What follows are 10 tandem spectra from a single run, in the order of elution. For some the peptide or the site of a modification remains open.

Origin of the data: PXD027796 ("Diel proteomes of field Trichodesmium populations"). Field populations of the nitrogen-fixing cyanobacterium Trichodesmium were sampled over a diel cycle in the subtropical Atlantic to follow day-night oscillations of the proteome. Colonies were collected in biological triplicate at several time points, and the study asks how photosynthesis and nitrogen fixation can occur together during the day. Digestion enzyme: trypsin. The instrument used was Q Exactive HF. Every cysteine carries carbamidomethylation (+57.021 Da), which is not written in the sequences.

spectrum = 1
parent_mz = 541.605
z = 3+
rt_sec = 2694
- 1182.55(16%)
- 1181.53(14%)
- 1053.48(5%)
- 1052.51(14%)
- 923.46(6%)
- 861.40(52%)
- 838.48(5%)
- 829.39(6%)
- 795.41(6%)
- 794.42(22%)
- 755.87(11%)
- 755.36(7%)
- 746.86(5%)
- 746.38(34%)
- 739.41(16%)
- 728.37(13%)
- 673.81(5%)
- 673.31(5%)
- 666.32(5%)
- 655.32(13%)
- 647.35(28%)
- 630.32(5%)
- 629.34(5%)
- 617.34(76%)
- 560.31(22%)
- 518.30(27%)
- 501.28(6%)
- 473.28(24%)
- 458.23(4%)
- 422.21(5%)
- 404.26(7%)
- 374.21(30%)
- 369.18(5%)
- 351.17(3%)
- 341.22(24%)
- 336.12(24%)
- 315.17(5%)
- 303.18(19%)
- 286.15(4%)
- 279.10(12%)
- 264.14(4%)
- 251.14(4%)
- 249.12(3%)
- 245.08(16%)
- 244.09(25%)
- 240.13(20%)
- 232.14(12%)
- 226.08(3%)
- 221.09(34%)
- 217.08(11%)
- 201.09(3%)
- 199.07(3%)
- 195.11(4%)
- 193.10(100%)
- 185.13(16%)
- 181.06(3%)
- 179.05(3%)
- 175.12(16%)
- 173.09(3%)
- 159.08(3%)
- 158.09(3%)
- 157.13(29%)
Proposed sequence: IAEKEEEFQS[+27.9949]TRK - moderate, 80%; IAEKEEEFQST[+27.9949]RK - very weak, 5%
The fragments leave the site open.
Measured neutral mass: 1621.793 Da
Ion assignments for the first candidate: 157.13 -> a2 | 185.13 -> b2 | 251.14 -> y4-18^2 | 315.17 -> y5-18^2 | 404.26 -> y3 | 458.23 -> internal-AEKE | 501.28 -> y4-18 | 629.34 -> y5-18 | 630.32 -> y5-17 | 647.35 -> y5 | 655.32 -> y10^2 | 746.86 -> y12-17^2 | 755.36 -> y12^2 | 755.87 -> y12^2+i | 794.42 -> y6 | 829.39 -> b7 | 923.46 -> y7 | 1052.51 -> y8 | 1181.53 -> y9

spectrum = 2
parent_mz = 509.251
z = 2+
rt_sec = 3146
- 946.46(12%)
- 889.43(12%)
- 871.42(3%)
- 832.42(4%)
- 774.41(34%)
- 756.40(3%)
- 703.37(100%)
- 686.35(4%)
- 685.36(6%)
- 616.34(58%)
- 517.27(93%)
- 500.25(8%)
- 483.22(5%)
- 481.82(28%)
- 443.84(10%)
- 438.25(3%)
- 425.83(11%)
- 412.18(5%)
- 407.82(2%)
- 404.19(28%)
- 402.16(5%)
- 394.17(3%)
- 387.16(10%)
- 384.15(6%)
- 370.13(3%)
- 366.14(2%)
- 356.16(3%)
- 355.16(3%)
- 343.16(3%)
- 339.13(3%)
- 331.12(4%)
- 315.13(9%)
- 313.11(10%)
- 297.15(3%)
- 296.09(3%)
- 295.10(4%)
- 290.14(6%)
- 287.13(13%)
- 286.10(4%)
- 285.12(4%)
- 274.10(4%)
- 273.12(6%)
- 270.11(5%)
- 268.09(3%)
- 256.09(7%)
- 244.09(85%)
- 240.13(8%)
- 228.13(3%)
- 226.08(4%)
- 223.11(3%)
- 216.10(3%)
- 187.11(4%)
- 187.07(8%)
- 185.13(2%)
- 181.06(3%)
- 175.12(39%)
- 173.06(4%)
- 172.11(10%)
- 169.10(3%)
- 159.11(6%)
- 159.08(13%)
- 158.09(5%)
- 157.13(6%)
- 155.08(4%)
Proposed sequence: AGDASVLNDR - very strong, 99%
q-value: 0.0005 | Measured neutral mass: 1016.487 Da | Specificity: one end was not made by the enzyme | Residues the ladder does not order: none
Ion assignments: 158.09 -> y1-17 | 159.08 -> internal-AS | 159.11 -> internal-SV-28 | 169.10 -> internal-SV-18 | 173.06 -> internal-GD | 175.12 -> y1 | 187.07 -> internal-DA | 187.11 -> internal-SV | 216.10 -> a3 | 226.08 -> b3-18 | 228.13 -> internal-LN | 244.09 -> b3 | 256.09 -> internal-DAS-18 | 273.12 -> y2-17 | 274.10 -> internal-DAS | 287.13 -> a4 | 290.14 -> y2 | 315.13 -> b4 | 331.12 -> internal-GDAS | 343.16 -> internal-LND | 384.15 -> b5-18 | 387.16 -> y3-17 | 402.16 -> b5 | 404.19 -> y3 | 483.22 -> b6-18 | 500.25 -> precursor-18^2 | 517.27 -> y4 | 616.34 -> y5 | 685.36 -> y6-18 | 686.35 -> y6-17 | 703.37 -> y6 | 756.40 -> y7-18 | 774.41 -> y7 | 871.42 -> y8-18 | 889.43 -> y8 | 946.46 -> y9

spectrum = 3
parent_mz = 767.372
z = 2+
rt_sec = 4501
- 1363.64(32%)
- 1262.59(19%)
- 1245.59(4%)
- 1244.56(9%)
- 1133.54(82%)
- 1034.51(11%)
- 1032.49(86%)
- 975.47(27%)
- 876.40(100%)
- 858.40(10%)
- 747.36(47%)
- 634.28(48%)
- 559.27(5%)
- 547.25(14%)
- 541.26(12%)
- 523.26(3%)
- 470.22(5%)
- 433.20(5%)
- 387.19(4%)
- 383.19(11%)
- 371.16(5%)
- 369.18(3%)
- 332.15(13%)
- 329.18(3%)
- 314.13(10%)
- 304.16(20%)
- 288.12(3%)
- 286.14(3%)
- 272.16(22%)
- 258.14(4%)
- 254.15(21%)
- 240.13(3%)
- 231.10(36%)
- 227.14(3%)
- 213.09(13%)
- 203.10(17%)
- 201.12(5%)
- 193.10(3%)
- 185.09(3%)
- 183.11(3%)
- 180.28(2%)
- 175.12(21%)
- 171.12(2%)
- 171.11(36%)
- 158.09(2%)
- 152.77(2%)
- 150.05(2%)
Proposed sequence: unidentified
Measured neutral mass: 1532.729 Da

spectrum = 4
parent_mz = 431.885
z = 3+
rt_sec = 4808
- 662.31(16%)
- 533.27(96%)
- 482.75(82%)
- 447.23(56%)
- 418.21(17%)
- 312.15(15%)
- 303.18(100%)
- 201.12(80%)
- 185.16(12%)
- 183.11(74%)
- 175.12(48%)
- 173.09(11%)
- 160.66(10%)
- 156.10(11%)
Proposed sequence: EVTASLVGPDAGR + a sodium ion in place of a proton (+21.982 Da) (site open) - weak, 40%; something unlisted - weak, 60%
Measured neutral mass: 1292.633 Da
Ion assignments: 173.09 -> internal-TA | 175.12 -> y1 | 201.12 -> a2 | 303.18 -> y3 | 312.15 -> b3-18 | 447.23 -> y9^2 | 482.75 -> y10^2 | 533.27 -> y11^2

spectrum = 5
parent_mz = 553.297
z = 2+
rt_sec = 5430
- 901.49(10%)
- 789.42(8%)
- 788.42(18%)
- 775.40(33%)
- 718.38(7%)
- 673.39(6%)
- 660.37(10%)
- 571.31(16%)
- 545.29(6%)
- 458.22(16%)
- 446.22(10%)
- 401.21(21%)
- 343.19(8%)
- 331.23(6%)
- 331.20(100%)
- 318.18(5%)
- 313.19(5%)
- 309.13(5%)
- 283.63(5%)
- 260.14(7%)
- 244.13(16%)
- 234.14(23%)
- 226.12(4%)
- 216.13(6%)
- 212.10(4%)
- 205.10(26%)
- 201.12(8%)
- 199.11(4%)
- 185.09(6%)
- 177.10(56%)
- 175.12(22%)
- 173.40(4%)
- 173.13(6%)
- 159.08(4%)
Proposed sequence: GFLDKVDP[+15.9949]AK - moderate, 70%; something unlisted - very weak, 30%
Measured neutral mass: 1104.579 Da
Ion assignments: 177.10 -> a2 | 185.09 -> internal-P[+15.9949]A | 201.12 -> y2-17 | 205.10 -> b2 | 216.13 -> internal-DK-28 | 244.13 -> internal-DK | 313.19 -> y3-18 | 318.18 -> b3 | 331.20 -> y3 | 343.19 -> internal-DKV | 446.22 -> y4 | 458.22 -> internal-DKVD | 545.29 -> y5 | 660.37 -> b6 | 673.39 -> y6 | 775.40 -> b7 | 788.42 -> y7 | 901.49 -> y8

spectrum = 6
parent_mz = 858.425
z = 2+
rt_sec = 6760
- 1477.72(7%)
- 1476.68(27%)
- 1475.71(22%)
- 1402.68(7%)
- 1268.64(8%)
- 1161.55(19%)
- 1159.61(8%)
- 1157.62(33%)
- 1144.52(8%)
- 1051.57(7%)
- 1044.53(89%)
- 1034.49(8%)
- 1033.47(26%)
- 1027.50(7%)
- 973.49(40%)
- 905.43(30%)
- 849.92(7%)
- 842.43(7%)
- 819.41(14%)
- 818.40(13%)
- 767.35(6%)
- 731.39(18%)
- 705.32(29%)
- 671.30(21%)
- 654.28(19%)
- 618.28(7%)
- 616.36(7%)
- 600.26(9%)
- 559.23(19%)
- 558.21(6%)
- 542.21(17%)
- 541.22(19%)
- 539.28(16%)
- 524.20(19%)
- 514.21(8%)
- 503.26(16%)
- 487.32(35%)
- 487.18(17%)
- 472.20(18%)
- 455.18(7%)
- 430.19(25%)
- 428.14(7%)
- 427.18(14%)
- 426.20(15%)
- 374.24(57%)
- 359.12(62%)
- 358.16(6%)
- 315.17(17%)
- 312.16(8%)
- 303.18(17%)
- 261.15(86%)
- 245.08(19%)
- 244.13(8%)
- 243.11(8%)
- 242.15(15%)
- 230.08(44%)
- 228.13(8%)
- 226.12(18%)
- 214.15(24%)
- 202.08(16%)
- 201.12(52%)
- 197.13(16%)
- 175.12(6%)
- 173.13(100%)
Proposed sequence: SLNDEIANQDE[+14.0157]VINK - weak, 55%; something unlisted - weak, 45%
Measured neutral mass: 1714.835 Da
Ion assignments: 173.13 -> a2 | 201.12 -> b2 | 202.08 -> internal-ND-28 | 228.13 -> internal-LN | 230.08 -> internal-ND | 243.11 -> internal-NQ | 244.13 -> y2-17 | 245.08 -> internal-DE | 261.15 -> y2 | 315.17 -> b3 | 359.12 -> internal-NDE | 374.24 -> y3 | 430.19 -> b4 | 472.20 -> internal-LNDE | 541.22 -> b5-18 | 542.21 -> b5-17 | 559.23 -> b5 | 616.36 -> y5 | 731.39 -> y6 | 842.43 -> y7-17 | 849.92 -> precursor-17^2 | 973.49 -> y8 | 1027.50 -> y9-17 | 1044.53 -> y9 | 1157.62 -> y10 | 1268.64 -> y11-18

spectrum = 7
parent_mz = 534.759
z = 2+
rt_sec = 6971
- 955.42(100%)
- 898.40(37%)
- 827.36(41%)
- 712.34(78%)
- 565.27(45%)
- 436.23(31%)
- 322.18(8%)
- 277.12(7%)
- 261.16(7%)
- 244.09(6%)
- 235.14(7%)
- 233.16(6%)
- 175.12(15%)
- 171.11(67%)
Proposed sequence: none found
Measured neutral mass: 1067.503 Da

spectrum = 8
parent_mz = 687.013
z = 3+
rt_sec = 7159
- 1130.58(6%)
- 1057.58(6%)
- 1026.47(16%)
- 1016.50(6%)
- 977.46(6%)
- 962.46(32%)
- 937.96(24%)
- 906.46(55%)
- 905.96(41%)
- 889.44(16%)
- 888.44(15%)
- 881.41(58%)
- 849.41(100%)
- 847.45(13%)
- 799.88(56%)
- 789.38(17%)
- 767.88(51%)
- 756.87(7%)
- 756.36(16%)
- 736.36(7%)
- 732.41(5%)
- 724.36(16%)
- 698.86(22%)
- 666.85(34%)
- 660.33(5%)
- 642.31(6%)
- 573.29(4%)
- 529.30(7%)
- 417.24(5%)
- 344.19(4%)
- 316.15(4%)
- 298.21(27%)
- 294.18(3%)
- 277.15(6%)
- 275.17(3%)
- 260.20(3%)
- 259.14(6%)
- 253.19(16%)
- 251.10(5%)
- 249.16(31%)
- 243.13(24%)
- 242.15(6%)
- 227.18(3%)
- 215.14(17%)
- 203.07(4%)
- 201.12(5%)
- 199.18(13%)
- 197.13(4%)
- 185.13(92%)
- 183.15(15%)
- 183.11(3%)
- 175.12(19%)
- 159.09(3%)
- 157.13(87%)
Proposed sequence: no peptide assigned
Measured neutral mass: 2058.017 Da

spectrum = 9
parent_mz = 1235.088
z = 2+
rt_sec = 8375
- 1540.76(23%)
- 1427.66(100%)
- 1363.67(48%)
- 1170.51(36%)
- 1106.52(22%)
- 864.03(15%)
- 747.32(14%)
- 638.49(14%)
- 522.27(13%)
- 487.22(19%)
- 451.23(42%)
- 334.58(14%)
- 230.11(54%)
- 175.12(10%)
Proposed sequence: no confident match
Measured neutral mass: 2468.161 Da

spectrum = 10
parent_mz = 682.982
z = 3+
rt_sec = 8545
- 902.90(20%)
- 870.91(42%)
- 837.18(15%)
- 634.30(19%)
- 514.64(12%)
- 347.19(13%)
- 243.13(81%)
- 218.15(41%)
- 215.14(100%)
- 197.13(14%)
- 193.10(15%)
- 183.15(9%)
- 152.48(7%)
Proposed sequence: unknown
Measured neutral mass: 2045.924 Da